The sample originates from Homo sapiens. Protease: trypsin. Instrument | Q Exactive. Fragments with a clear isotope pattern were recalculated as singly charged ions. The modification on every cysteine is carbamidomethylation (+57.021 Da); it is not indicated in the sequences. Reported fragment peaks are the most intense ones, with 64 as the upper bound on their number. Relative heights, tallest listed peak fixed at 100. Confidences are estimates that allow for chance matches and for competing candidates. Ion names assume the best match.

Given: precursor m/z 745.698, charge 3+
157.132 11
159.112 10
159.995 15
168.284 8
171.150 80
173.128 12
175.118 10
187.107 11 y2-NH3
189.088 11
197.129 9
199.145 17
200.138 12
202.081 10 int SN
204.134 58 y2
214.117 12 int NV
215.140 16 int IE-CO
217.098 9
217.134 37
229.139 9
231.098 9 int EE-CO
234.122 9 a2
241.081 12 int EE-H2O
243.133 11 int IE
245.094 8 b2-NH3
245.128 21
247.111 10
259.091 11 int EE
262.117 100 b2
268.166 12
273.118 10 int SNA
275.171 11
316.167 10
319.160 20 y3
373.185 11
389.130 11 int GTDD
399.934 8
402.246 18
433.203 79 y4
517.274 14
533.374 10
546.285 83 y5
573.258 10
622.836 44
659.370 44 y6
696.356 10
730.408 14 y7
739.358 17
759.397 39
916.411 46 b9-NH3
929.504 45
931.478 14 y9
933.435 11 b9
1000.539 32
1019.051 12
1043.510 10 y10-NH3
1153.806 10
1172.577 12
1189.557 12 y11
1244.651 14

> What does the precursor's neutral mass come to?
Mass (neutral) 2234.072 Da, computed as (m/z − 1.00728) × 3.

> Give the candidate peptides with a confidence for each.
FNVGTDDIAIEESNAIINDGK, 99%

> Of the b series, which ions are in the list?
b2 and b9.

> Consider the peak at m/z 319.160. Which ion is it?
The signal at m/z 319.160 corresponds to y3, namely the last 3 residues (DGK), charge 1+.